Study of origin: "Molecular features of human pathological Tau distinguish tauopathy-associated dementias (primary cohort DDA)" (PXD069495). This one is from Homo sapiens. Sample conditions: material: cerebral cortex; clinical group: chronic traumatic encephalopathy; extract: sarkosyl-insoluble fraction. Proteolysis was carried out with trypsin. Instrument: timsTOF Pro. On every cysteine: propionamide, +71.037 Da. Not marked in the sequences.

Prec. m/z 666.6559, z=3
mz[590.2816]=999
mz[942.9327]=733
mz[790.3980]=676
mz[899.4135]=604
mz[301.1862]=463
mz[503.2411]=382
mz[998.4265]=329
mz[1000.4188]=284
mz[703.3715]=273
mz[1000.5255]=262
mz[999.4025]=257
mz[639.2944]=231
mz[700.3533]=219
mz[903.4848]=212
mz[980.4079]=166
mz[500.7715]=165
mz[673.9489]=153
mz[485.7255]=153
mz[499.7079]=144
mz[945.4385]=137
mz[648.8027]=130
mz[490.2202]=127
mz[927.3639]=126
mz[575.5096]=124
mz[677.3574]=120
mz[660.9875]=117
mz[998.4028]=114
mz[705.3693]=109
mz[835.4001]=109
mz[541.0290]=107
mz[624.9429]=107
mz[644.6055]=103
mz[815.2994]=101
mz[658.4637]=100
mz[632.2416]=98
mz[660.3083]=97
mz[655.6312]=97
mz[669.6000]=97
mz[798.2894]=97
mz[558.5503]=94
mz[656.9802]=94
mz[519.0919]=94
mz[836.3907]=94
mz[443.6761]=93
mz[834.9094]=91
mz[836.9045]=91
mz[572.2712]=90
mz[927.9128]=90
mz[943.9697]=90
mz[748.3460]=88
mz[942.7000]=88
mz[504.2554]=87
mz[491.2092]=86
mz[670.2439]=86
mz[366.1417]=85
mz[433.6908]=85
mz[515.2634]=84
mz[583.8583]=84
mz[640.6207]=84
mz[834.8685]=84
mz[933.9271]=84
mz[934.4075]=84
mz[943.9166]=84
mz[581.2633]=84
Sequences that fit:
1. ISEDSNHGSAPLSLSSDPGK	secure
PTMs: none | Molecular formula: C82H132N24O34 | Calculated mass: 1996.9338 Da | Precursor error: +6.0 ppm | Protein: 1-phosphatidylinositol 4,5-bisphosphate phosphodiesterase beta-1 (PLCB1, Q9NQ66) | Location: 1173-1192 | Organism: Homo sapiens
Identified fragments:
590.2816	y6+
942.9327	y19++
790.3980	y8+
899.4135	y18++
301.1862	y3+
503.2411	y5+
998.4265	b10+
703.3715	y7+
1000.5255	y10+
639.2944	b13-H2O++
903.4848	y9+
980.4079	b10-H2O+
500.7715	y10++
499.7079	b10++
927.3639	b9+
660.9875	p-NH3+++
834.9094	y17++
572.2712	y6-H2O+
748.3460	b15++
933.9271	y19-H2O++
934.4075	y19-NH3++